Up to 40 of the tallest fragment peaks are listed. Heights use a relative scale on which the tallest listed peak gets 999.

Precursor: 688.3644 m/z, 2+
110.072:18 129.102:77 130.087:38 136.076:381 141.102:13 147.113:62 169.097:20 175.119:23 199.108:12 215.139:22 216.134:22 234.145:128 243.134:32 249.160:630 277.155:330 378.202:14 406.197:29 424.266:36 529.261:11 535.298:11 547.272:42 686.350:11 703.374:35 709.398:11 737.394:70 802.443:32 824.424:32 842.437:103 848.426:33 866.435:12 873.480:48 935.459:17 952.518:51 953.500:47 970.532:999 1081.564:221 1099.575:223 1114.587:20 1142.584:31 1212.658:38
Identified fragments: 129.102 y1-H2O | 130.087 y1-NH3 | 136.076 Y immonium | 141.102 int. PA-CO | 147.113 y1 | 169.097 int. PA | 215.139 int. LE-CO | 216.134 y2-H2O | 234.145 y2 | 243.134 int. LE | 249.160 a2 | 277.155 b2 | 378.202 a3 | 406.197 b3 | 424.266 int. PAVR | 529.261 y5-H2O | 547.272 y5 | 686.350 y6-NH3 | 703.374 y6 | 802.443 y7 | 873.480 y8 | 952.518 y9-H2O | 953.500 y9-NH3 | 970.532 y9 | 1081.564 y10-H2O | 1099.575 y10 | 1114.587 a10 | 1142.584 b10 | 1212.658 y11
Proposed sequence: YLEPAVRPSESK, probability 99%
Bonds covered: 9 of 11
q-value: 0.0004

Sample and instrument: Species in the dataset: Spodoptera frugiperda and Trichoplusia ni. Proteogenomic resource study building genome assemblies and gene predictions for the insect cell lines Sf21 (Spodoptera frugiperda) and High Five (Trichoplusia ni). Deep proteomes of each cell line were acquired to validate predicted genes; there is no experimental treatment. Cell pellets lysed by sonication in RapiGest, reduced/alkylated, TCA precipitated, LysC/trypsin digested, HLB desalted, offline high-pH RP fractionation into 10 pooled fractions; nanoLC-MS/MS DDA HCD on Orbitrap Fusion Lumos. Conditions of this sample: strain: Sf21; material: cells; extract: tryptic peptides, high pH reversed-phase prefractionated; method: MaxQuant Andromeda peak list, HCD FTMS. Digest: trypsin. Fragment m/z values are singly charged equivalents where a charge could be assigned, and as recorded otherwise.